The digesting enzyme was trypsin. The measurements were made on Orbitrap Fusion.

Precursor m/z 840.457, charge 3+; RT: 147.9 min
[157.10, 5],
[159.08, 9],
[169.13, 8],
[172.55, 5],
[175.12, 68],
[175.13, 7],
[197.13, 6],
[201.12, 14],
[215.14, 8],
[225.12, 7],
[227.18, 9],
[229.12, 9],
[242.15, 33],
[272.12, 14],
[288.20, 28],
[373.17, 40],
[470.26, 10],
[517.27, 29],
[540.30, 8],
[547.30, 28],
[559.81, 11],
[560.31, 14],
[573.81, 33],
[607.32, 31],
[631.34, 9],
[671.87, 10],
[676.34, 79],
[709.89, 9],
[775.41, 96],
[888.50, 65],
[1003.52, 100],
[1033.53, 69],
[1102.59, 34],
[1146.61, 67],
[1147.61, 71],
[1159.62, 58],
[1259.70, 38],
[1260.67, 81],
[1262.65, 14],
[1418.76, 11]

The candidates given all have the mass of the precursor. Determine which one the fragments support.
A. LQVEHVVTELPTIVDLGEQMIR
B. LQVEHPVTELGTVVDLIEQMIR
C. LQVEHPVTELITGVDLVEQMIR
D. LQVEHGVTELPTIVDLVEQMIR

C, LQVEHPVTELITGVDLVEQMIR. Series b and y, matched ions: 7 for A, 11 for B, 18 for C and 11 for D.

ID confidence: 0.99
Identified fragments:
* 157.10 = int. GV
* 159.08 = int. TG
* 169.13 = int. PV-28
* 175.12 = y1
* 197.13 = int. PV
* 201.12 = int. VT
* 215.14 = int. IT
* 225.12 = b2-17
* 227.18 = int. LI
* 229.12 = int. VE
* 242.15 = b2
* 272.12 = int. GVD
* 288.20 = y2
* 373.17 = int. TGVD
* 470.26 = b4
* 517.27 = b9^2+
* 540.30 = int. PVTEL
* 547.30 = y4
* 573.81 = b10^2+
* 607.32 = b5
* 671.87 = b12-18^2+
* 676.34 = y5
* 775.41 = y6
* 888.50 = y7
* 1003.52 = y8
* 1033.53 = b9
* 1102.59 = y9
* 1146.61 = b10
* 1147.61 = b10 isotope
* 1159.62 = y10
* 1259.70 = b11
* 1260.67 = y11